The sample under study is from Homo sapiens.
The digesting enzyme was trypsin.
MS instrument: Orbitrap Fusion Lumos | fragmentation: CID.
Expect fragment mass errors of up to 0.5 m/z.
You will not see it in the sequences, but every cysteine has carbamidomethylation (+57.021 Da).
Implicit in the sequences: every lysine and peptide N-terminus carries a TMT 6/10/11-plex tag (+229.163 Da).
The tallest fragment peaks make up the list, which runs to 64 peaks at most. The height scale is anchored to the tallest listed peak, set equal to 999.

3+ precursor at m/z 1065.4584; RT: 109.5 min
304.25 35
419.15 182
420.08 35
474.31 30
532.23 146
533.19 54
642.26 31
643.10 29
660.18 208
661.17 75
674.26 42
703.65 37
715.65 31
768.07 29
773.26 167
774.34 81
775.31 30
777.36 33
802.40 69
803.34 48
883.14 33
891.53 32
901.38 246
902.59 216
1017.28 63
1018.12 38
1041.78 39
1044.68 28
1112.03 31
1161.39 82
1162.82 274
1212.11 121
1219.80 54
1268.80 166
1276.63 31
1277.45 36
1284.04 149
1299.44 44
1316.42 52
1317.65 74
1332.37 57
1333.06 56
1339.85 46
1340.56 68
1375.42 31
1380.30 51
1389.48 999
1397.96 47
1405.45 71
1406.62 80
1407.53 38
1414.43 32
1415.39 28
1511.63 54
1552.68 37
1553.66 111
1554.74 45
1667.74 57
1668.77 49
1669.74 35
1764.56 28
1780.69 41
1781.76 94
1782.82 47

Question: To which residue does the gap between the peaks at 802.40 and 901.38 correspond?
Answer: Gap of 98.98 observed, consistent with residue mass 99.07 for valine (V).

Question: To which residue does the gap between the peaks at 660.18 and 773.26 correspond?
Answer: The residue matching the gap of 113.08 is leucine or isoleucine (L/I), residue mass 113.08.

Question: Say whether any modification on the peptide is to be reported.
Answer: Yes, the following: phosphorylation on S15.

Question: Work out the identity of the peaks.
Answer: 304.25 y2 +ER, 419.15 y3 +D, 532.23 y4 +I, 660.18 y5 +Q, 773.26 y6 +L, 1299.44 y10, 1414.43 y11 +D, 474.31 b2 +LM, 674.26 b4 +AE, 802.40 b5 +Q, 901.38 b6 +V, 1161.39 b8 +ME, 1405.45 b10 +DE, 1552.68 b11 +F, 1667.74 b12 +D, 1780.69 b13 +L, 642.26 y5-H2O, 1162.82 b18-H3PO4^2, 420.08 y3 M+1, 533.19 y4 M+1, 661.17 y5 M+1, 774.34 y6 M+1, 1415.39 y11 M+1, 1668.77 b12 M+1

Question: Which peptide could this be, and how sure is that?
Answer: LMAEQVMEDEFDLDS[+79.9663]DDELQIDER
Confidence: almost certain

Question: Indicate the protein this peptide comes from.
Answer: Histone lysine demethylase PHF8 (PHF8, Q9UPP1), residues 637 to 660.

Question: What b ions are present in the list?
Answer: b2, b4, b5, b6, b8, b10, b11, b12 and b13.